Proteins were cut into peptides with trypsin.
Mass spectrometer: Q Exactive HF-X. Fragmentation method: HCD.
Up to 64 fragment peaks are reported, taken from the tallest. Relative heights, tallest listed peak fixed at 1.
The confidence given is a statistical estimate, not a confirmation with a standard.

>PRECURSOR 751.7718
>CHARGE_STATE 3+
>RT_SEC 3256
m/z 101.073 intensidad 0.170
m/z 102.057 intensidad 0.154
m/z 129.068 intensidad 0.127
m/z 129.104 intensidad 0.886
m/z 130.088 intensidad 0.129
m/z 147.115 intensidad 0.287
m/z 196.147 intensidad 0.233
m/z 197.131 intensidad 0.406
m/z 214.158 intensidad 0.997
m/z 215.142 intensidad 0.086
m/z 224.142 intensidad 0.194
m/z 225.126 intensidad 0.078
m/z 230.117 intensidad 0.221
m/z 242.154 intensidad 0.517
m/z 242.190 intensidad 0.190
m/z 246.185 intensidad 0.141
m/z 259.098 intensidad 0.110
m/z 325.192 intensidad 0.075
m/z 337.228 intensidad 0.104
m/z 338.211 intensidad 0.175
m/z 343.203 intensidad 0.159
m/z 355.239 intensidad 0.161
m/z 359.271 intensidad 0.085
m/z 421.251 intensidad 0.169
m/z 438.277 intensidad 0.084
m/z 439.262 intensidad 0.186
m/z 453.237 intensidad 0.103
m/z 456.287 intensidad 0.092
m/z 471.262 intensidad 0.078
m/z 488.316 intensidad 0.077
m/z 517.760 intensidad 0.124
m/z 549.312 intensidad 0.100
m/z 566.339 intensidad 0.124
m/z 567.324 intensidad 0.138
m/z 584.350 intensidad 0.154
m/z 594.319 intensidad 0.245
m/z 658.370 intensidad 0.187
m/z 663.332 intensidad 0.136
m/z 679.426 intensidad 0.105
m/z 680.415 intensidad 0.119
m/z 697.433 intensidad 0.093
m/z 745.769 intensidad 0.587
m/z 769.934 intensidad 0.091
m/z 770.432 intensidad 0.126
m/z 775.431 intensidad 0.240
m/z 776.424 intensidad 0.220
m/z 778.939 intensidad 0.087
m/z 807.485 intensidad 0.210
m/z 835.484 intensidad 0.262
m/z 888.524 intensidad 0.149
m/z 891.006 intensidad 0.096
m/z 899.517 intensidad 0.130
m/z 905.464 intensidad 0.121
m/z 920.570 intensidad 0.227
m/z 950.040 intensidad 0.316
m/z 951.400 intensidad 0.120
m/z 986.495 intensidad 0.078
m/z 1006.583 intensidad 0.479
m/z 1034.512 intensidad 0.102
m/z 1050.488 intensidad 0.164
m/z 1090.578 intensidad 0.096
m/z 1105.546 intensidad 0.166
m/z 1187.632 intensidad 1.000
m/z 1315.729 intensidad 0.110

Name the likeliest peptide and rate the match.
  QILTQLQLKPSDLGTEELVK: 99%

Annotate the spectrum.
a1 (101.073), imm(E) (102.057), y1-H2O (129.104), y1-NH3 (130.088), y1 (147.115), internal LT-H2O (197.131), a2 (214.158), internal LT (215.142), b2-H2O (224.142), b2-NH3 (225.126), internal TQ (230.117), b2 (242.154), internal LK (242.190), y2 (246.185), internal EE (259.098), internal LTQ-H2O (325.192), b3-H2O (337.228), b3-NH3 (338.211), internal LTQ (343.203), b3 (355.239), y3 (359.271), b4-H2O (438.277), b4-NH3 (439.262), b4 (456.287), internal TQLQ (471.262), y4 (488.316), b5-H2O (566.339), b5-NH3 (567.324), b5 (584.350), y11^2 (594.319), y12^2 (658.370), b6-H2O (679.426), b6 (697.433), p-H2O^3 (745.769), y14-H2O^2 (769.934), y14-NH3^2 (770.432), y7 (775.431), y14^2 (778.939), b7-H2O (807.485), y15^2 (835.484), y8 (888.524), y16-NH3^2 (891.006), y16^2 (899.517), b8-H2O (920.570), y17^2 (950.040), y18^2 (1006.583), y10 (1090.578), y11 (1187.632), y12 (1315.729)
Likely interfering peptide: HIEPWIEEAVVEM[Oxidation]ENDGIK (3+), giving b5 (663.332), b6 (776.424), b7 (905.464), b8 (1034.512), y9 (1050.488), b9 (1105.546)